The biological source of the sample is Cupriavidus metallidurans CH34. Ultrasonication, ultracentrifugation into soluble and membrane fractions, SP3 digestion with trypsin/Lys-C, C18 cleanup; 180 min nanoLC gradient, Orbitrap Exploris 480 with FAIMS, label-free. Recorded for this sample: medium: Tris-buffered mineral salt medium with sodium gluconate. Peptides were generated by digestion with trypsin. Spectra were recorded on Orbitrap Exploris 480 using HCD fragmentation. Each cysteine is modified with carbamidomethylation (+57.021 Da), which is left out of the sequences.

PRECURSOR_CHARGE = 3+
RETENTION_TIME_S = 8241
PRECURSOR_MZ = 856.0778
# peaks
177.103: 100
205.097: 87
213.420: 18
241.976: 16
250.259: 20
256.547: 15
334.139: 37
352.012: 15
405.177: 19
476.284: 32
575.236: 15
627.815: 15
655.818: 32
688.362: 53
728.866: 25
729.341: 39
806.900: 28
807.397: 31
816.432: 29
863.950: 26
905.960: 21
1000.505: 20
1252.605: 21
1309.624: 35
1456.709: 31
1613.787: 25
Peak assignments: y4 at 476.284, y6 at 688.362, y7 at 816.432, y11 at 1252.605, y12 at 1309.624, y13 at 1456.709, y13^2+ at 728.866, y15^2+ at 806.900, b2 at 205.097, b3 at 334.139, b4 at 405.177, a2 at 177.103, y15^2+ isotope at 807.397
Peptide matches: {"GFEAYSWIGVFGPAHMQPDTVTR": "90%"}
Mods: none; Calculated mass: 2565.2111 Da; Bond coverage: 10 of 22; From protein: Extra-cytoplasmic Solute Receptor (bug, Q1LJB2); Precursor neutral mass: 2565.212 Da; Order taken from the database: G1-F2, Y5-I8, G9-V10, P13-M16, P18-D19, T20-R23